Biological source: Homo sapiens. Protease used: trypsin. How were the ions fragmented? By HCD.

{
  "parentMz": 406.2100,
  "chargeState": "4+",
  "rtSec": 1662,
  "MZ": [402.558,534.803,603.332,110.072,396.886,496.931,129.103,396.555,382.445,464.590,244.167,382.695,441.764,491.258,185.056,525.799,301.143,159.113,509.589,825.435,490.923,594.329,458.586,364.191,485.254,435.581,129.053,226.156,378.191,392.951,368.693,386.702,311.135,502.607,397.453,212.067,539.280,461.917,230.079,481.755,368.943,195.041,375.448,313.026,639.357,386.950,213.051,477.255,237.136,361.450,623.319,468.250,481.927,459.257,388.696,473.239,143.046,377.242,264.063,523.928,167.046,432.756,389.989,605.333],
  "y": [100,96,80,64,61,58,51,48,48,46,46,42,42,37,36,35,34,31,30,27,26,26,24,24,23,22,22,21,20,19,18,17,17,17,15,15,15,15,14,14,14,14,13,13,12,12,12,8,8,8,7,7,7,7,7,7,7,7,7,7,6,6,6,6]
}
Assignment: DN[Deamidated]SVHWERPQKPK
Assignment confidence: low
Not ruled out: DNSVHWERPQKPK picked at isotope +1 (low)
Either deamidation, or the instrument picked a heavier isotope.
Protein's organism: Homo sapiens
Precursor neutral mass: 1620.811 Da
Fragment matches, taking the likeliest candidate:
244.167	y2
377.242	y6^2+
441.764	y7^2+
534.803	y8^2+
603.332	y9^2+
402.558	y9^3+
435.581	y10^3+
464.590	y11^3+
129.103	y1-18
226.156	y2-18
432.756	y7-18^2+
525.799	y8-18^2+
594.329	y9-18^2+
213.051	b2-18
110.072	H immonium